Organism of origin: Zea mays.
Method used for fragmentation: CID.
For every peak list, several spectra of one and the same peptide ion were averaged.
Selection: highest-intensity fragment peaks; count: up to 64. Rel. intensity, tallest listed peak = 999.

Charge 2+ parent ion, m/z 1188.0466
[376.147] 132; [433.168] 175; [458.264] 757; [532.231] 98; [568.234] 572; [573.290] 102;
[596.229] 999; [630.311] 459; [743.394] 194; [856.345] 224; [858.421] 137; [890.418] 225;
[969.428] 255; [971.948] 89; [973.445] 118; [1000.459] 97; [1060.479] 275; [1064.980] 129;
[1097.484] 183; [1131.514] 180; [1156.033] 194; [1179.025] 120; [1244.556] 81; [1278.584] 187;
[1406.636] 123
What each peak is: y4 = 458.264; y5 +D = 573.290; y6 +G = 630.311; y7 +I = 743.394; y8 +D = 858.421; y9 +D = 973.445; y10 +S = 1060.479; y11 +A = 1131.514; y12 +F = 1278.584; y13 +Q = 1406.636; y16(2+) +PYL = 890.418; y17(2+) +Y = 971.948; y18(2+) +G = 1000.459; y19(2+) +E = 1064.980; b3 +M[+15.9949]VE = 376.147; b4 +G = 433.168; b5 +Y = 596.229; b7 +PY = 856.345; b8 +L = 969.428; b9 +Q = 1097.484; b10 +F = 1244.556; b5-CH4SO = 532.231; a5 = 568.234; precursor-CH4SO(2+) = 1156.033; precursor-H2O(2+) = 1179.025
Top hit: M[+15.9949]VEGYPYLQFASDDIGDPSVR
Confidence: 99%
Close rivals: none
Modified residues: oxidation on M1 | Monoisotopic mass: 2374.0787 Da | Matched intensity: 100% | Bonds covered: 15 of 20 | Order not fixed by the main ion series: M1-V2, P6-Y7, P18-R21